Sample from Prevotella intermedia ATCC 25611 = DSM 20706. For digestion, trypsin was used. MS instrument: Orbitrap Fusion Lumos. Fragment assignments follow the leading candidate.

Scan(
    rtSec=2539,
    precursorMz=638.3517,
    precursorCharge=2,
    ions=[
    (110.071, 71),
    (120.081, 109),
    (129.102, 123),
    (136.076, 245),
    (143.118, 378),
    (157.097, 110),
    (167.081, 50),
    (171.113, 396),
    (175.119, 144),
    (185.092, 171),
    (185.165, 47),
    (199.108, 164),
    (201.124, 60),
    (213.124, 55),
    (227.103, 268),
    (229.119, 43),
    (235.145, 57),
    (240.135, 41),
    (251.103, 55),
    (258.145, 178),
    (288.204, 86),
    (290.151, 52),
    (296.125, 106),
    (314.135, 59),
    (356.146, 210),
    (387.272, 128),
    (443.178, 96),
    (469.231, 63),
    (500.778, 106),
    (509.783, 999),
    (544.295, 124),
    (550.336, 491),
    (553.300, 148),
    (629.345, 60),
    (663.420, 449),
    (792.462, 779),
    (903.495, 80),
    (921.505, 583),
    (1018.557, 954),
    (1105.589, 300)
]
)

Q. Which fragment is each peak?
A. 136.076 -> imm. Y, 143.118 -> a2, 157.097 -> int(SP-CO), 167.081 -> int(SP-H2O), 171.113 -> b2, 175.119 -> y1, 185.092 -> int(SP), 199.108 -> int(PE-CO), 201.124 -> int(LS), 227.103 -> int(PE), 240.135 -> b3-H2O, 258.145 -> b3, 288.204 -> y2, 296.125 -> int(SPE-H2O), 314.135 -> int(SPE), 356.146 -> int(PEE), 387.272 -> y3, 443.178 -> int(SPEE), 469.231 -> int(PEEI), 500.778 -> y8-H2O²⁺, 509.783 -> y8²⁺, 544.295 -> y9-H2O²⁺, 550.336 -> y4, 553.300 -> y9²⁺, 629.345 -> p-H2O²⁺, 663.420 -> y5, 792.462 -> y6, 903.495 -> y7-H2O, 921.505 -> y7, 1018.557 -> y8, 1105.589 -> y9

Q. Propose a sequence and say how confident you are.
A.
1. GLSPEEIYVLR, probability 0.99